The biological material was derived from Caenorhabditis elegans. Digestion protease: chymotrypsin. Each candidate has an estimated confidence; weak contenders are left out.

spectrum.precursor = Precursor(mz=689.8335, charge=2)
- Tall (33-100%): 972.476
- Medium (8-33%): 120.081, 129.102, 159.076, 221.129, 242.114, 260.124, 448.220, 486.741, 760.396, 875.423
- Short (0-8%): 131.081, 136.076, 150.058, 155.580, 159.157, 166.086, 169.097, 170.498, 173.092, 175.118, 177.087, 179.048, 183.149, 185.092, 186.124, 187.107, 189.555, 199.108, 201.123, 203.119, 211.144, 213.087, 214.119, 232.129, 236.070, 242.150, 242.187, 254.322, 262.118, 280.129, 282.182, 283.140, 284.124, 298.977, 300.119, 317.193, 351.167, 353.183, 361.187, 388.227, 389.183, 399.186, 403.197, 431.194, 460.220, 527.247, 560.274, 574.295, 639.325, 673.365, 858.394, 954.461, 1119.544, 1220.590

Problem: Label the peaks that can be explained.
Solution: 175.118 [y(1) +R], 317.193 [y(3) +AA], 574.295 [y(5) +QE], 673.365 [y(6) +V], 760.396 [y(7) +S], 875.423 [y(8) +D], 972.476 [y(9) +P], 486.741 [y(9)^2], 1119.544 [y(10) +F], 560.274 [y(10)^2], 1220.590 [y(11) +T], 159.076 [b(2) +SA], 260.124 [b(3) +T], 858.394 [y(8)-NH3], 954.461 [y(9)-H2O], 242.114 [b(3)-H2O], 389.183 [b(4)-H2O], 131.081 [a(2)], 232.129 [a(3)], 169.097 [internal-SV-H2O], 173.092 [internal-AT], 185.092 [internal-PD-CO], 187.107 [internal-SV], 213.087 [internal-PD], 300.119 [internal-PDS], 399.186 [internal-PDSV], 527.247 [internal-PDSVQ], 120.081 [immonium F]

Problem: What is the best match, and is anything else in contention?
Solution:
- SATFPDSVQEAAR (high)

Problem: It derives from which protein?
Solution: ATP-dependent RNA helicase glh-1 (glh-1, P34689), residues 535 to 547 (shared; other genes: 1).

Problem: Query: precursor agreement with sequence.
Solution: Error 0.0 ppm vs. calculated m/z 689.8335.

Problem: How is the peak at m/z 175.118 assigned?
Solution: At m/z 175.118: y(1), corresponding to the last residue (R), charge 1+.

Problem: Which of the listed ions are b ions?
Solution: b2 and b3.